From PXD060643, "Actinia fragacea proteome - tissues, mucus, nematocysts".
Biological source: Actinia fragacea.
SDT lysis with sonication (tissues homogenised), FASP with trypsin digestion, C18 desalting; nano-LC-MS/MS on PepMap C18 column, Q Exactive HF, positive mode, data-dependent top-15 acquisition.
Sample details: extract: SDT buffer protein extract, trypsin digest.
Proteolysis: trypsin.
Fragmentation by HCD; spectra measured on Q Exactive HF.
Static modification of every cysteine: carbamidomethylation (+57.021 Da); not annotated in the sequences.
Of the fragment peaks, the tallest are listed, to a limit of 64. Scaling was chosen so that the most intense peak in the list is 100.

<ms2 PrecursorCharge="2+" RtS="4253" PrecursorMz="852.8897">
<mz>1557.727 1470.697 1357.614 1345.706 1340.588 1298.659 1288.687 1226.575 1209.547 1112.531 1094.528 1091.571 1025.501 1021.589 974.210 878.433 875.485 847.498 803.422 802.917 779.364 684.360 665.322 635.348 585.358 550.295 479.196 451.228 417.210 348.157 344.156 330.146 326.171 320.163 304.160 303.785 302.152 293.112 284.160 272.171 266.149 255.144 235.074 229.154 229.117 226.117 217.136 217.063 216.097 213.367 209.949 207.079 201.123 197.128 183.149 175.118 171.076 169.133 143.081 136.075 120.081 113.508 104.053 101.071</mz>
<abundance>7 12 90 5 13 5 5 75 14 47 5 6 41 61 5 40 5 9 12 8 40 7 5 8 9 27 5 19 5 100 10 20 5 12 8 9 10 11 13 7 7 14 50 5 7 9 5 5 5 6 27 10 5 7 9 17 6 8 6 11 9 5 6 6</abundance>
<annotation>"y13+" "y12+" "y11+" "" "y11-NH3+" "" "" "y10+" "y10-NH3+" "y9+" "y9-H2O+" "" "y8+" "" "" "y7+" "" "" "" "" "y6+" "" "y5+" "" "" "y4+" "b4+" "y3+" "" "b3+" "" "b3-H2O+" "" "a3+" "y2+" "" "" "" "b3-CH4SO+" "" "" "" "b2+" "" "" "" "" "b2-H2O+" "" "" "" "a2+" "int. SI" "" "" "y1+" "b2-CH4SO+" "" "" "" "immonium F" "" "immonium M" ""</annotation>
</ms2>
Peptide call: M(+15.99)SIMNSFVNDVFER
Match confidence: 0.99
Modifications: oxidation on M1; Elemental formula: C73H113N19O24S2; Precursor mass error: +0.1 ppm; Explained intensity: 67%; Bond coverage: 13 of 13; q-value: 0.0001; Precursor neutral mass: 1703.765 Da; Order not fixed by the main ion series: none